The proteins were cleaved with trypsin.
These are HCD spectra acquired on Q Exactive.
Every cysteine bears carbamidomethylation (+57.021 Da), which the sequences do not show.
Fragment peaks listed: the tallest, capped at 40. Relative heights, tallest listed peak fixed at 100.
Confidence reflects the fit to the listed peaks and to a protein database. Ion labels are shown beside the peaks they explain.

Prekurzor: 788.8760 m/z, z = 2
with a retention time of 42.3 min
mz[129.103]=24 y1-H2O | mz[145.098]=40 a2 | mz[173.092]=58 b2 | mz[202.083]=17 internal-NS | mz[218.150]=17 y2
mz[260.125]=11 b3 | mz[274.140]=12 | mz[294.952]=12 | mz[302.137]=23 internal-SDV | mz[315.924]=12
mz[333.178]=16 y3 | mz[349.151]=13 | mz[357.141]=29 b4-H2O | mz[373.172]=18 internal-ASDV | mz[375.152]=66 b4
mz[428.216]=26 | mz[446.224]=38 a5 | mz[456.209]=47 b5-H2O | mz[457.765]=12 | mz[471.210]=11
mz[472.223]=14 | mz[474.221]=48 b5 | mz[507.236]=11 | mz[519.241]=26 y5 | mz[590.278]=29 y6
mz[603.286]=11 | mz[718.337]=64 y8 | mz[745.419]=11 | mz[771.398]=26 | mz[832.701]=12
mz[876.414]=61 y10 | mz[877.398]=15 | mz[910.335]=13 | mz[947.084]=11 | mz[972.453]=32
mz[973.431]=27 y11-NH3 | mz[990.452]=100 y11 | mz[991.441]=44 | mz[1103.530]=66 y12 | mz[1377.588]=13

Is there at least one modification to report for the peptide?
No.

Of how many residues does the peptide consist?
The peptide has 17 residues.

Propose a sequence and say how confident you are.
TASDVINSAGAAGEDAK
Estimated confidence: 99%

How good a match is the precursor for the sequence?
-0.1 ppm, based on a calculated m/z of 788.8761.

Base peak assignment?
Peak m/z 990.452 -> y11: the last 11 residues (NSAGAAGEDAK), charge 1+.